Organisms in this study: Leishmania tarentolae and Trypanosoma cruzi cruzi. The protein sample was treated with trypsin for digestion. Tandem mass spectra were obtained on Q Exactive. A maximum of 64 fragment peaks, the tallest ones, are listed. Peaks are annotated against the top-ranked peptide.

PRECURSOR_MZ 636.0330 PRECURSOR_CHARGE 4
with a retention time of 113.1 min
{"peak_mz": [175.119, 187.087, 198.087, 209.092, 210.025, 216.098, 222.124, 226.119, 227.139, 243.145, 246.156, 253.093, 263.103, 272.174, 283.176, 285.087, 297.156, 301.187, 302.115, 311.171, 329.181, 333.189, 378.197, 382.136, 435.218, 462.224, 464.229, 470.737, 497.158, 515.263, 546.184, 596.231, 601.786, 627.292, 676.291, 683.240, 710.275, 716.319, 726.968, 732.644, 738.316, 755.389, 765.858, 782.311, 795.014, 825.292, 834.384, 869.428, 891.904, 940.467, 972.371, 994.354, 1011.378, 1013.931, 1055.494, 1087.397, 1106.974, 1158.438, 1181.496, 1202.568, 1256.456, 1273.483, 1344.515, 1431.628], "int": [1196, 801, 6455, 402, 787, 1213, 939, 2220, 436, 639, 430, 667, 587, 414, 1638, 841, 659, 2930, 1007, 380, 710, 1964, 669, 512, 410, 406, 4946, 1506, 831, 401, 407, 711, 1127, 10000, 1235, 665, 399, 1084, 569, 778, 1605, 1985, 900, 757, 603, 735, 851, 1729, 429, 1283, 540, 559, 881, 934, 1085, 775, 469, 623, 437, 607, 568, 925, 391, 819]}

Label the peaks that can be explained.
175.119 → y1+
246.156 → y2+
333.189 → y3+
464.229 → y4+
627.292 → y5+
755.389 → y6+
378.197 → y6++
869.428 → y7+
435.218 → y7++
940.467 → y8+
470.737 → y8++
1055.494 → y9+
1202.568 → y10+
601.786 → y10++
1431.628 → y12+
716.319 → y12++
765.858 → y13++
834.384 → y14++
891.904 → y15++
1013.931 → y17++
676.291 → y17+++
1106.974 → y18++
738.316 → y18+++
795.014 → y20+++
216.098 → b3+
329.181 → b4+
515.263 → b5+
462.224 → y8-NH3++
198.087 → b3-H2O+
311.171 → b4-H2O+
301.187 → a4+
243.145 → int NK
253.093 → int DH
263.103 → int DF
302.115 → int WD
382.136 → int EDH
546.184 → int WDED

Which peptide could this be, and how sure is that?
GTGLWDEDHVNDFDANKYMSAR (high, 99%)